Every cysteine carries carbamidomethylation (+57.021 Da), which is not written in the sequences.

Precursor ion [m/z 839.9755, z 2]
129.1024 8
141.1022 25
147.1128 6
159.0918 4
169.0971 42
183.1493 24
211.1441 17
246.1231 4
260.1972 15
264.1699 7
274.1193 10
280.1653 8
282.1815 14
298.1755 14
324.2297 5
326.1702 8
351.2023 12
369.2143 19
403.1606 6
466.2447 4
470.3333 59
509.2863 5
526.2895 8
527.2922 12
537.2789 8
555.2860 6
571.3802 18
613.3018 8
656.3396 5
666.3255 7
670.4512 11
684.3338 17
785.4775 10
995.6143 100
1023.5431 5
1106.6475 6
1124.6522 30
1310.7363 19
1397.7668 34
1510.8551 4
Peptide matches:
#1 APISWEPIDVTPILK (99%)
Modifications: none | Formula: C80H127N17O22 | Theoretical neutral mass: 1677.9342 Da | Mass error: +1.4 ppm | Explained intensity: 95% | Bonds covered: 11 of 14 | Residues whose order the peaks leave open: A1-P2, P7-I8, P12-I13
Fragment matches:
y1-H2O+ 129.10
a2+ 141.10
y1+ 147.11
imm W 159.09
b2+ 169.10
internal PI-CO 183.15
internal PI 211.14
internal SW-CO 246.12
y2+ 260.20
b3-H2O+ 264.17
internal SW 274.12
internal PIS-H2O 280.17
b3+ 282.18
internal PIS 298.18
internal PIL 324.23
internal PID 326.17
b4-H2O+ 351.20
b4+ 369.21
internal SWE 403.16
y4+ 470.33
internal PIDVT 526.29
b5-H2O+ 537.28
y5+ 571.38
internal PISWE 613.30
a6+ 656.34
b6-H2O+ 666.33
y6+ 670.45
b6+ 684.33
y7+ 785.48
y9+ 995.61
y10-H2O+ 1106.65
y10+ 1124.65
y11+ 1310.74
y12+ 1397.77
y13+ 1510.86

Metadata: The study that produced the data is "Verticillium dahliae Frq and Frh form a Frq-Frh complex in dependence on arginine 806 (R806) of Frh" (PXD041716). The sample was obtained from Verticillium dahliae JR2. The sample: strain: JR2; material: mycelium; medium: simulated xylem medium; time: 2 days; extract: GFP pull-down eluate. Peptides were produced with trypsin as the protease. Note that the instrument was Q Exactive HF. Where isotope peaks gave a fragment's charge, it was converted to its singly charged m/z.